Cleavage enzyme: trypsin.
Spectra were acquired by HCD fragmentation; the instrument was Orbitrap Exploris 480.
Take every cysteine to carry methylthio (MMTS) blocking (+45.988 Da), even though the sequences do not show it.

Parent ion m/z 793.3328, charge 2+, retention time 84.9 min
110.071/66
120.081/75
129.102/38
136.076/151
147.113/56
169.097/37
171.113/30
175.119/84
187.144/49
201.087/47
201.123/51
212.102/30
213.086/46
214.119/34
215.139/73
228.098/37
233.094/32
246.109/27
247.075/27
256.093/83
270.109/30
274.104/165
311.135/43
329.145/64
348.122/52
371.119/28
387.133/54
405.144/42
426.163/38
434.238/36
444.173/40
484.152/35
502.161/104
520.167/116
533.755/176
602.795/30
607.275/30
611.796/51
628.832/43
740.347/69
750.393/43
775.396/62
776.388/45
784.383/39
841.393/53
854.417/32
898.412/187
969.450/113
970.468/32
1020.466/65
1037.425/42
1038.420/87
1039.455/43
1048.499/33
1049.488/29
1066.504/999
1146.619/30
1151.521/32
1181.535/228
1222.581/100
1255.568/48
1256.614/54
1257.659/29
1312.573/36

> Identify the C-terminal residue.
Arginine, written R.

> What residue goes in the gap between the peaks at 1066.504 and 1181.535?
Spacing 115.031 -> aspartate (D), residue mass 115.027.

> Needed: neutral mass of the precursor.
1584.651 Da, from (m/z − 1.00728) × 2.

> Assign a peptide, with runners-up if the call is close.
DGTMDPAGTCTTLTR (prob. 0.90)

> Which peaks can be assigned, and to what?
ion	m/z
y1 +R	175.119
y6	740.347
y7 +T	841.393
y8 +G	898.412
y9 +A	969.450
y10 +P	1066.504
y10^2	533.755
y11 +D	1181.535
y12 +M	1312.573
b3 +DGT	274.104
b4 +M	405.144
b5 +D	520.167
y10-H2O	1048.499
y10-NH3	1049.488
b3-H2O	256.093
b4-H2O	387.133
b5-H2O	502.161
a3	246.109
internal-PA	169.097
internal-TL-CO	187.144
internal-DP	213.086
internal-TL	215.139
internal-TM	233.094
internal-MD	247.075
internal-TMD	348.122

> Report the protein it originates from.
Sarcosine dehydrogenase, mitochondrial (Sardh, Q64380), residues 209 to 223.

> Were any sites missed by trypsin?
Zero missed sites.

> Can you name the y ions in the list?
y1, y6, y7, y8, y9, y10, y11 and y12.